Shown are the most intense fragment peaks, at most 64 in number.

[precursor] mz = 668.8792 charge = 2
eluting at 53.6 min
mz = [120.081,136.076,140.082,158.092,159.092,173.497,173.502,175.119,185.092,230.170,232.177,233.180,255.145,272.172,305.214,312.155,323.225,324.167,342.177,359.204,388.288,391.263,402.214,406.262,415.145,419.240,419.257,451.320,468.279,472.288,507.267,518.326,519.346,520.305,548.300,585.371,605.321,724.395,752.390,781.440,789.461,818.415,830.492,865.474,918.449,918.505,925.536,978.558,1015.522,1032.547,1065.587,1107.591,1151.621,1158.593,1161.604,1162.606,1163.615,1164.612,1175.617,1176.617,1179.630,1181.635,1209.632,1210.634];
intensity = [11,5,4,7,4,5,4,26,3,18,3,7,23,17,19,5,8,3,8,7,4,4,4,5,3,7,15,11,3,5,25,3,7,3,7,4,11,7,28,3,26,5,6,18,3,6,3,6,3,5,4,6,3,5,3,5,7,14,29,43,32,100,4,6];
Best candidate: (tmtpro)-NEGFLLSPR, probability 0.99
Modified residues: a TMTpro tag on the N-terminus | Molecular formula: C54[13C]7H98N14[15N]2O17 | Calculated monoisotopic mass: 1335.7471 Da | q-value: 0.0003 | Precursor neutral mass: 1335.744 Da
Fragment annotation:
mz,ion
175.119,y1
272.172,y2
359.204,y3
472.288,y4
585.371,y5
789.461,y7
918.505,y8
419.257,b1
548.300,b2
605.321,b3
752.390,b4
865.474,b5
978.558,b6
1065.587,b7
158.092,y1-NH3
255.145,y2-NH3
342.177,y3-NH3
391.263,a1
520.305,a2
724.395,a4
120.081,imm. F
305.214,whole tag

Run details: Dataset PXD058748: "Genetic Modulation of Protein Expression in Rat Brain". The biological material was derived from Rattus norvegicus. The sample: material: whole brain. Cleavage enzyme: trypsin. Fragmentation by HCD; spectra measured on Orbitrap Fusion.